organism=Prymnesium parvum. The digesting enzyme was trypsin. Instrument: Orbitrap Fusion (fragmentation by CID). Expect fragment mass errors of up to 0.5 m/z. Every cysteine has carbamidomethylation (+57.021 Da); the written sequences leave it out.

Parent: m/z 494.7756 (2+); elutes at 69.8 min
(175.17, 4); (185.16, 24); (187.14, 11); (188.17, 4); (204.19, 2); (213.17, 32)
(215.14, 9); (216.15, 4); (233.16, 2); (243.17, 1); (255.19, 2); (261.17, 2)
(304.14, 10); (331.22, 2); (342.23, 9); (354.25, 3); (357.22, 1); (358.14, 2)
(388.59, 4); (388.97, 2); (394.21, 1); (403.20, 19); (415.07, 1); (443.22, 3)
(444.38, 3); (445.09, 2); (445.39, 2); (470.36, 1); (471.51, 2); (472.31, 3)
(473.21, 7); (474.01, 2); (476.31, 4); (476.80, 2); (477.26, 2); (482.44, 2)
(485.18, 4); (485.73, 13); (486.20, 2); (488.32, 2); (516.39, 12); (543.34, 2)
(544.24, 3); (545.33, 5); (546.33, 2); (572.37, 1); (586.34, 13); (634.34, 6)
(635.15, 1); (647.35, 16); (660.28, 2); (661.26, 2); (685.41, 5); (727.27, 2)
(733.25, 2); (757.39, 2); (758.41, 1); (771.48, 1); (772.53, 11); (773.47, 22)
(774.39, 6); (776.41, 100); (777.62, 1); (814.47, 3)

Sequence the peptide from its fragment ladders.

In neutral form, the 2+ precursor at m/z 494.7756 has a mass of 987.537 Da.

y series, C-terminal end first, starting from the mass of water plus a proton (19.018):
y1 175.17: +156.15 = R
y2 304.14: +128.97 = E
y3 403.20: +99.06 = V
y4 516.39: +113.19 = L/I
y5 647.35: +130.96 = M
y6 776.41: +129.06 = E
Delta (MH+ - last y): 212.13 = a mass that would fit D + P, or L/I + V

Reading from the N-terminal end, the b series starts at a proton (1.007):
b2 213.17: +212.16 = a mass that would fit D + P, or L/I + V
b3 342.23: +129.06 = E
b4 473.21: +130.98 = M
b5 586.34: +113.13 = L/I
b6 685.41: +99.07 = V
b7 814.47: +129.06 = E
From the last b ion to the whole peptide (MH+ - H2O): 156.06 = R

That gives <212.16>EMLVER; these steps do not settle the rest. L = Leu or Ile.

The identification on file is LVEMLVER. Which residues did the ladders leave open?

The gap of 212.16 is LV, calculated 212.152.
Calculated mass 987.542 Da; observed 987.537 Da.

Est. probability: 0.99
Fragment annotation:
175.17: y1
185.16: a2
213.17: b2
304.14: y2
342.23: b3
403.20: y3
473.21: b4
474.01: b4 M+1
485.73: prec-H2O^2
516.39: y4
586.34: b5
647.35: y5
685.41: b6
776.41: y6
814.47: b7